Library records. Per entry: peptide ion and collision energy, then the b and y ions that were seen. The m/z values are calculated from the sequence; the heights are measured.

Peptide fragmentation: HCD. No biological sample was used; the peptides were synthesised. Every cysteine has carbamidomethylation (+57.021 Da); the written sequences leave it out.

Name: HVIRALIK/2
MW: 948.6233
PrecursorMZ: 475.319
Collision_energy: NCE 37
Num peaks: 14
147.113 100 y1
237.135 37 b2
253.664 6 b4 2+
260.197 10 y2
289.182 14 b5 2+
345.724 44 b6 2+
402.266 8 b7 2+
444.318 5 y4
577.357 11 b5
600.419 8 y5
690.441 45 b6
713.503 86 y6
803.525 13 b7
812.572 67 y7

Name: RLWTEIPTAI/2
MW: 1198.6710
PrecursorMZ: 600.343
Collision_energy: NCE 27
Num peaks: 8
132.102 12 y1
203.139 14 y2
400.227 2 b6 2+
401.239 33 y4
686.362 28 b5
799.446 100 b6
997.547 21 b8
1068.584 15 b9

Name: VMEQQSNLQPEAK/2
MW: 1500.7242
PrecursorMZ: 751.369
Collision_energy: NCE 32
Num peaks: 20
147.113 5 y1
218.150 20 y2
231.116 21 b2
347.193 4 y3
360.159 6 b3
444.245 100 y4
488.217 3 b4
571.794 1 y10 2+
572.304 7 y5
616.276 3 b5
685.388 8 y6
703.308 1 b6
799.431 9 y7
817.351 1 b7
886.463 27 y8
930.435 3 b8
1014.521 12 y9
1142.580 6 y10
1271.623 10 y11
1402.663 1 y12

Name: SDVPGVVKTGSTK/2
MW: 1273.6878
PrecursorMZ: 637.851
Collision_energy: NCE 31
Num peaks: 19
147.113 2 y1
203.066 7 b2
302.135 7 b3
335.193 1 y3
392.214 1 y4
399.187 1 b4
438.761 2 y9 2+
456.209 1 b5
487.287 100 y10 2+
493.262 4 y5
536.822 13 y11 2+
555.277 1 b6
594.335 1 y12 2+
621.357 5 y6
654.346 1 b7
720.425 8 y7
819.493 2 y8
876.515 7 y9
973.568 37 y10

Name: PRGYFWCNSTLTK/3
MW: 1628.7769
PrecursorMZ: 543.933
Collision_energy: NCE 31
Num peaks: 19
147.113 20 y1
248.160 20 y2
254.161 4 b2
332.187 3 y6 2+
361.245 11 y3
404.200 30 b6 2+
412.203 11 y7 2+
462.292 13 y4
474.246 25 b4
484.216 10 b7 2+
505.242 4 y8 2+
549.324 26 y5
578.776 3 y9 2+
584.753 2 b9 2+
621.314 100 b5
663.367 55 y6
807.394 34 b6
823.398 49 y7
1009.477 6 y8